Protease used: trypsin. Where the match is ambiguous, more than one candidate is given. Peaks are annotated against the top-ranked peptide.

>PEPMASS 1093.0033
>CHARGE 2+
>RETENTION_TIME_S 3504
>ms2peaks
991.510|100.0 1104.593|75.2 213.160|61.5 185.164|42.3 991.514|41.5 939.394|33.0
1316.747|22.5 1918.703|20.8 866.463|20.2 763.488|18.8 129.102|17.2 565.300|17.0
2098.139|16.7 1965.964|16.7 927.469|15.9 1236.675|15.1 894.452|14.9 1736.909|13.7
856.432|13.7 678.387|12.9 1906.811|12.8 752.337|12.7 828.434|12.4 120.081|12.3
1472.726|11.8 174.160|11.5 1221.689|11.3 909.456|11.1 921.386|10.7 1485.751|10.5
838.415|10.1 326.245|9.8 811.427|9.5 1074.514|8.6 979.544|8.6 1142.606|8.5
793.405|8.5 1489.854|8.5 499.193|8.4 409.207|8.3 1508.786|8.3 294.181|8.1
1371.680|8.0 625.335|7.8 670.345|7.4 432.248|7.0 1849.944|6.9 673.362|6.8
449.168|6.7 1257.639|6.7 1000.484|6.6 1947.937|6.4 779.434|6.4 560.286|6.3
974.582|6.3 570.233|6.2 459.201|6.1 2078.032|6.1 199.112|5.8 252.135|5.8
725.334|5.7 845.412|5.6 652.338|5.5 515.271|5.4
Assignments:
y(2) 294.181
y(3) 409.207
y(5) 565.300
y(6) 678.387
y(7) 779.434
y(8) 866.463
y(9) 979.544
y(10) 1142.606
y(11) 1257.639
y(12) 1371.680
y(13) 1472.726
b(4) 449.168
y(1)-H2O 129.102
immonium F 120.081
Ranking:
1. FADDTYTNDYISTIGVDFK 0.90
Elemental formula: C99H141N21O35
Theoretical neutral mass: 2183.9899 Da
Precursor error: +1.0 ppm
Cleavages seen: 12 of 18
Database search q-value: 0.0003
Measured neutral mass: 2183.992 Da